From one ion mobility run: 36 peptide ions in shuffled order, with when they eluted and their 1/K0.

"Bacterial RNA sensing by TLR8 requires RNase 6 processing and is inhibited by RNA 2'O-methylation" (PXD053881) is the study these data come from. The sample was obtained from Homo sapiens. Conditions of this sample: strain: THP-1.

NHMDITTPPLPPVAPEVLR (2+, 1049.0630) RT 75.4 min; 1/K0 = 1.194
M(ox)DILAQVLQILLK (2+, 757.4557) RT 95.4 min; 1/K0 = 1.053
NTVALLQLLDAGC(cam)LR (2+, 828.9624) RT 88.4 min; 1/K0 = 1.080
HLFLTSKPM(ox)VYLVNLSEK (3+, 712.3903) RT 66.8 min; 1/K0 = 0.914
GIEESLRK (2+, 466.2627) RT 10.4 min; 1/K0 = 0.798
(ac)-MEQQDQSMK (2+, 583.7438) RT 18.0 min; 1/K0 = 0.901
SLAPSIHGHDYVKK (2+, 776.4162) RT 12.3 min; 1/K0 = 1.051
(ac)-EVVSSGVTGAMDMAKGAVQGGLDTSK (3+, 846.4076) RT 77.1 min; 1/K0 = 1.126
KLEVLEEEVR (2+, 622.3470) RT 33.9 min; 1/K0 = 0.953
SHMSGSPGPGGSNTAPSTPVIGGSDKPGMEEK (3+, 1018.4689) RT 30.9 min; 1/K0 = 1.013
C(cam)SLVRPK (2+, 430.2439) RT 6.7 min; 1/K0 = 0.783
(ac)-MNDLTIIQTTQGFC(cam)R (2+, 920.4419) RT 80.3 min; 1/K0 = 1.120
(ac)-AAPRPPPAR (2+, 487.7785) RT 11.3 min; 1/K0 = 0.825
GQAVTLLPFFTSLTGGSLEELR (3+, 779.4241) RT 94.9 min; 1/K0 = 1.046
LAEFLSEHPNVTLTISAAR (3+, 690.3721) RT 72.1 min; 1/K0 = 0.884
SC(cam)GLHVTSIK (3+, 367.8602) RT 15.4 min; 1/K0 = 0.741
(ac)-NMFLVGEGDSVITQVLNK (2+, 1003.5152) RT 93.3 min; 1/K0 = 1.166
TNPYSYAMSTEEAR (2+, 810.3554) RT 41.6 min; 1/K0 = 1.016
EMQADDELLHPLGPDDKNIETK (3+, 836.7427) RT 53.7 min; 1/K0 = 0.993
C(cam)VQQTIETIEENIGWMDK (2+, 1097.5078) RT 88.3 min; 1/K0 = 1.212
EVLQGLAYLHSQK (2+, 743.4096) RT 49.1 min; 1/K0 = 1.074
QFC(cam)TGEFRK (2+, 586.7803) RT 15.3 min; 1/K0 = 0.900
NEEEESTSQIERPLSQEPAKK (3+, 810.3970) RT 24.5 min; 1/K0 = 0.953
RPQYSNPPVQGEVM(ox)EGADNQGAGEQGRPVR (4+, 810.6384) RT 26.4 min; 1/K0 = 0.943
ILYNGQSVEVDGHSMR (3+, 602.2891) RT 43.4 min; 1/K0 = 0.885
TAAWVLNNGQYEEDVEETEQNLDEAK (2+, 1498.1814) RT 79.9 min; 1/K0 = 1.403
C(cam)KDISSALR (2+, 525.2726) RT 11.6 min; 1/K0 = 0.861
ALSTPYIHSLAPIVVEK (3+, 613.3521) RT 68.8 min; 1/K0 = 0.894
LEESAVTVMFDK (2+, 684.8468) RT 63.3 min; 1/K0 = 0.971
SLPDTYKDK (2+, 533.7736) RT 9.1 min; 1/K0 = 0.875
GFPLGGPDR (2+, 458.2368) RT 33.7 min; 1/K0 = 0.785
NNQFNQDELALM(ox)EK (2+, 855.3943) RT 44.2 min; 1/K0 = 1.057
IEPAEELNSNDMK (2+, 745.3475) RT 34.7 min; 1/K0 = 0.997
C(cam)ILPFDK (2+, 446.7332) RT 51.6 min; 1/K0 = 0.808
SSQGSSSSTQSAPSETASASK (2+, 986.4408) RT 6.9 min; 1/K0 = 1.119
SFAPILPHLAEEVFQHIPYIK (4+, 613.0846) RT 92.3 min; 1/K0 = 0.864